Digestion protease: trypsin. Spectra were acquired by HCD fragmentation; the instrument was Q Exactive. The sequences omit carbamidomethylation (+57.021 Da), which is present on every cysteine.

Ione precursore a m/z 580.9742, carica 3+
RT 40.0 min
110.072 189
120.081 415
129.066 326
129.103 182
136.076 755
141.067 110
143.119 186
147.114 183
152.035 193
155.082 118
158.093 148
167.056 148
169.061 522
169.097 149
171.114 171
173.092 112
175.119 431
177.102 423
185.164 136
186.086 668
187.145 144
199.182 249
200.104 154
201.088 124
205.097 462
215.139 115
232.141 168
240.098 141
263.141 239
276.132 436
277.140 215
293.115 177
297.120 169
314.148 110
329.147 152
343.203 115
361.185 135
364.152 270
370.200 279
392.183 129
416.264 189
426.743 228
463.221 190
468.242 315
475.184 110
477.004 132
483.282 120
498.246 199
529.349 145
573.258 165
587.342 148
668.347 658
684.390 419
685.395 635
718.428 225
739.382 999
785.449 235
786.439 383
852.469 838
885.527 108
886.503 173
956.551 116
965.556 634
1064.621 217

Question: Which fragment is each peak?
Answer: 110.072 imm(H); 129.066 internal AG; 136.076 imm(Y); 143.119 internal GL-CO; 158.093 a2; 169.061 b2-NH3; 171.114 internal GL; 173.092 internal AE-CO; 175.119 y1; 186.086 b2; 200.104 internal QA; 201.088 internal AE; 232.141 y2; 263.141 internal YV; 293.115 internal EY; 297.120 b3-NH3; 314.148 b3; 329.147 internal QAE; 361.185 y3; 364.152 internal AEY; 370.200 y7^2; 392.183 internal EYV; 426.743 y8^2; 463.221 internal AEYV; 483.282 y9^2; 498.246 y4; 668.347 y6; 739.382 y7; 852.469 y8; 965.556 y9; 1064.621 y10

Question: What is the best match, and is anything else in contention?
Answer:
1) GQQAEYVIIAGLHEGR, 99%

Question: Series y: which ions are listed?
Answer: y1, y2, y3, y4, y6, y7, y8, y9 and y10.

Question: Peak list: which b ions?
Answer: b2 and b3.